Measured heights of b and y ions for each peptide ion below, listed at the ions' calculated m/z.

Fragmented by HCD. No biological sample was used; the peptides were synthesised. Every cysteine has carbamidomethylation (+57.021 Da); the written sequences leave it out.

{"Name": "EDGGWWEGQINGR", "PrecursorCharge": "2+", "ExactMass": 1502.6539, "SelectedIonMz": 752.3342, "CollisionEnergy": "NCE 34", "mz": [175.119, 232.140, 245.077, 346.183, 359.120, 459.267, 587.326, 644.347, 773.390, 959.469, 1145.549, 1259.592], "ab": [336, 102, 67, 170, 66, 148, 68, 729, 651, 1000, 121, 64], "ion": ["y1", "y2", "b2", "y3", "b4", "y4", "y5", "y6", "y7", "y8", "y9", "y11"]}

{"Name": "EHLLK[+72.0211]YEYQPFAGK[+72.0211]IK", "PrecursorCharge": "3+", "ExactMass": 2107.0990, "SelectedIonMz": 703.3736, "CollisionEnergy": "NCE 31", "mz": [147.113, 260.197, 267.109, 294.689, 347.200, 380.193, 416.750, 428.732, 460.313, 493.253, 517.334, 574.785, 588.372, 693.393, 735.440, 760.875, 808.422, 832.493, 856.456, 921.506, 960.551, 981.504, 985.499, 1123.615, 1148.562, 1252.657, 1276.621], "ab": [92, 70, 120, 6, 28, 207, 234, 16, 32, 246, 161, 3, 300, 335, 188, 12, 12, 1000, 231, 7, 12, 8, 318, 26, 63, 2, 49], "ion": ["y1", "y2", "b2", "y5^2+", "b5^2+", "b3", "y7^2+", "b6^2+", "y3", "b7^2+", "y4", "b8^2+", "y5", "b5", "y6", "b11^2+", "y12^2+", "y7", "b6", "y14^2+", "y8", "b15^2+", "b7", "y9", "b8", "y10", "b9"]}

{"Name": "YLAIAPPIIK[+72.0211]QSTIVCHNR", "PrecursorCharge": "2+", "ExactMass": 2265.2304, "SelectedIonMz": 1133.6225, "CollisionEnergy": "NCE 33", "mz": [175.119, 277.155, 289.162, 348.192, 461.276], "ab": [215, 575, 76, 1000, 74], "ion": ["y1", "b2", "y2", "b3", "b4"]}

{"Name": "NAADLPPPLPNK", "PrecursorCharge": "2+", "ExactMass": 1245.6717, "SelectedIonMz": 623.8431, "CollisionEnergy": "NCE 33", "mz": [147.113, 186.087, 257.124, 261.156, 381.729, 485.235, 762.451, 986.531, 990.562, 1061.599, 1132.636], "ab": [197, 1000, 941, 14, 14, 307, 748, 16, 332, 97, 49], "ion": ["y1", "b2", "b3", "y2", "y7^2+", "b5", "y7", "b10", "y9", "y10", "y11"]}

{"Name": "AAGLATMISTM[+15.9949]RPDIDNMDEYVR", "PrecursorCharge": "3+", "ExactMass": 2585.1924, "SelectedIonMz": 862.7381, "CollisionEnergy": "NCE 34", "mz": [143.081, 175.119, 200.103, 313.187, 384.224, 437.251, 485.272, 566.293, 616.312, 681.320, 761.851, 812.361, 835.369, 885.893, 926.404, 929.409, 985.951, 1041.431, 1051.471, 1101.995, 1137.514, 1154.515, 1222.566, 1366.594], "ab": [412, 509, 1000, 366, 70, 167, 47, 648, 43, 65, 111, 44, 55, 134, 564, 423, 481, 131, 228, 498, 469, 399, 115, 339], "ion": ["b2", "y1", "b3", "b4", "b5", "y3", "b6", "y4", "b7", "y5", "y12^2+", "y6", "y13^2+", "y14^2+", "y7", "y15^2+", "y16^2+", "y8", "y17^2+", "y18^2+", "y19^2+", "y9", "y21^2+", "y11"]}

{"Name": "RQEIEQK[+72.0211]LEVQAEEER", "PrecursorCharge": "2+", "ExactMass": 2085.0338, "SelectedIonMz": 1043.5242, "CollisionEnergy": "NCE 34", "mz": [175.119, 285.167, 304.162, 414.210, 433.204, 633.284, 656.336, 761.342, 784.395, 860.411, 984.511, 989.453, 1097.595, 1102.537, 1226.638, 1302.654, 1325.706, 1430.712, 1453.765, 1559.755, 1653.844, 1672.839, 1782.887, 1911.929, 1929.940], "ab": [1000, 69, 672, 309, 214, 125, 405, 120, 176, 283, 208, 157, 203, 164, 460, 138, 167, 266, 154, 104, 163, 158, 232, 162, 161], "ion": ["y1", "b2", "y2", "b3", "y3", "y5", "b5", "y6", "b6", "y7", "b7", "y8", "b8", "y9", "b9", "y10", "b10", "y11", "b11", "y12", "b13", "y13", "b14", "b15", "y15"]}

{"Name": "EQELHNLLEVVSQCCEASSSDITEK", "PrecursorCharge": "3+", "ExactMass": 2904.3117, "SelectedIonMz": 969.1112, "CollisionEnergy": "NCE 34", "mz": [147.113, 258.108, 276.155, 377.203, 387.151, 432.714, 489.256, 490.287, 553.777, 603.312, 605.314, 613.764, 637.294, 692.346, 751.337, 779.378, 864.421, 866.410, 937.447, 977.505, 1066.490, 1106.548, 1205.616, 1226.521, 1304.684, 1386.551, 1601.642], "ab": [338, 69, 274, 533, 90, 93, 87, 186, 312, 142, 121, 47, 94, 155, 172, 343, 483, 743, 614, 358, 265, 1000, 567, 352, 404, 378, 241], "ion": ["y1", "b2", "y2", "y3", "b3", "b7^2+", "b8^2+", "y4", "b9^2+", "b10^2+", "y5", "y11^2+", "b5", "y6", "b6", "y7", "b7", "y8", "y9", "b8", "y10", "b9", "b10", "y11", "b11", "y12", "y14"]}